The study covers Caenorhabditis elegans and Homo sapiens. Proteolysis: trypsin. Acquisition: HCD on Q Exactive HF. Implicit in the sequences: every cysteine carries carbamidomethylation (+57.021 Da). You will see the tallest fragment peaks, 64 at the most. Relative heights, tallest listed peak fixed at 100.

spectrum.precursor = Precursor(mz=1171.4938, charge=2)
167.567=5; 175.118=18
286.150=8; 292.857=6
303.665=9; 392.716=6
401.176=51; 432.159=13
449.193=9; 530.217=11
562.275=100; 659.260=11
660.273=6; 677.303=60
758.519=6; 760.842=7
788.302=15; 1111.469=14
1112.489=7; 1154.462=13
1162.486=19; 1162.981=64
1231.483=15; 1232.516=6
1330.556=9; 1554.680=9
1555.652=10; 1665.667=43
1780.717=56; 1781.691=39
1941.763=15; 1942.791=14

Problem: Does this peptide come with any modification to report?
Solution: None to report.

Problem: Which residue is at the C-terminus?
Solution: Arginine (R).

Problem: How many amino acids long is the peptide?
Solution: A total of 20 residues.

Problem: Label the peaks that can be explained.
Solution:
m/z 175.118: y1 +R
m/z 449.193: y4 +GGC
m/z 562.275: y5 +I
m/z 677.303: y6 +D
m/z 1111.469: y10
m/z 1554.680: y14
m/z 286.150: b2 +RE
m/z 401.176: b3 +D
m/z 530.217: b4 +E
m/z 659.260: b5 +E
m/z 788.302: b6 +E
m/z 1231.483: b10
m/z 1330.556: b11 +V
m/z 1665.667: b14 +GYD
m/z 1780.717: b15 +D
m/z 432.159: y4-NH3
m/z 660.273: y6-NH3
m/z 1162.486: parent-H2O 2+
m/z 1162.981: parent-NH3 2+

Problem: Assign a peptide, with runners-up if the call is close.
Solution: REDEEESLNEVGYDDIGGCR (confident)

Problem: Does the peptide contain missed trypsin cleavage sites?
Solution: missed=1; after R1.

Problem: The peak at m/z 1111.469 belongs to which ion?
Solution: The identity of the m/z 1111.469 peak is y10: the last 10 residues (VGYDDIGGCR), charge 1+.

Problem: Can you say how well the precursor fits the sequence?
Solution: By calculation the m/z is 1171.4955, which means an error of -1.5 ppm.